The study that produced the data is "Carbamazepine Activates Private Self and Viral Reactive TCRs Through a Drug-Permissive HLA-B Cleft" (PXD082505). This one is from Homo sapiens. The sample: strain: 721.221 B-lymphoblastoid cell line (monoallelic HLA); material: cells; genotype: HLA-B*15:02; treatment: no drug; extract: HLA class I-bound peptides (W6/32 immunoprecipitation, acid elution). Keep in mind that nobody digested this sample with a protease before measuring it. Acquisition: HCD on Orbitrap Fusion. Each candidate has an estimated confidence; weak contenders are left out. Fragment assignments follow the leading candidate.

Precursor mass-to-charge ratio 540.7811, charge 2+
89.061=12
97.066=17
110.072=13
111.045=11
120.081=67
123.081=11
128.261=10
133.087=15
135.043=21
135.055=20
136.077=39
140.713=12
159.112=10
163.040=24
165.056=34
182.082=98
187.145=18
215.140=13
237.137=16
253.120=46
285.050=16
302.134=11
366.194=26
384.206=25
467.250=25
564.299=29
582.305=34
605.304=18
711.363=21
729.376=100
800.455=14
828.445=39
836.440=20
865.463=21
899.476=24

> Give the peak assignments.
- 182.082: y1 +Y
- 253.120: y2 +A
- 237.137: b2 +HV
- 384.206: b3 +F
- 582.305: b5 +PT
- 729.376: b6 +F
- 828.445: b7 +V
- 899.476: b8 +A
- 366.194: b3-H2O
- 564.299: b5-H2O
- 711.363: b6-H2O
- 800.455: a7
- 110.072: imm. H
- 120.081: imm. F
- 136.077: imm. Y

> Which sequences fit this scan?
HVFPTFVAY 0.99